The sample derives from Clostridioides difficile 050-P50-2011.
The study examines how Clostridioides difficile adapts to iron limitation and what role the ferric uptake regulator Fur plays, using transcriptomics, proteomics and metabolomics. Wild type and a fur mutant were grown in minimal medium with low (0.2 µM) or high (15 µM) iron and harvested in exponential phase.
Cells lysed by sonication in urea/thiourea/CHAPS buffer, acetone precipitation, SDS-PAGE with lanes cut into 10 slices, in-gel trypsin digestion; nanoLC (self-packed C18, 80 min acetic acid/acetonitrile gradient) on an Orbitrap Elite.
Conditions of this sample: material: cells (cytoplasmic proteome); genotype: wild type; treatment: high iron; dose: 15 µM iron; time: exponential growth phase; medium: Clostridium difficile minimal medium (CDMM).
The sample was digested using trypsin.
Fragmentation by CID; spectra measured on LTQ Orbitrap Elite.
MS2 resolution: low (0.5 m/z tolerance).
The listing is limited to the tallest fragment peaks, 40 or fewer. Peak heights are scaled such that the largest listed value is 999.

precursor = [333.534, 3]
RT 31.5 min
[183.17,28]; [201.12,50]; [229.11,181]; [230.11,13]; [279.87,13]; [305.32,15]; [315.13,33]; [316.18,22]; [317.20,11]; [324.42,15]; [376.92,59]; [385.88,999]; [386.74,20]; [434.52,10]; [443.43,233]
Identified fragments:
| m/z | ion |
|---|---|
| 385.88 | y(7) 2+ |
| 443.43 | y(8) 2+ +D |
| 229.11 | b(2) +ID |
| 376.92 | y(7)-H2O 2+ |
| 201.12 | a(2) |
Assignment: IDPDKVAIK
Confidence: 0.90
Formula: C45H79N11O14
Calculated monoisotopic mass: 997.5808 Da
Share of listed intensity explained: 89%
Bonds covered: 2 of 8
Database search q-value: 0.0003
Protein: Flagellar M-ring protein (fliF, A0A9P3U153)
Position in protein: 294-302
Organism: Clostridioides difficile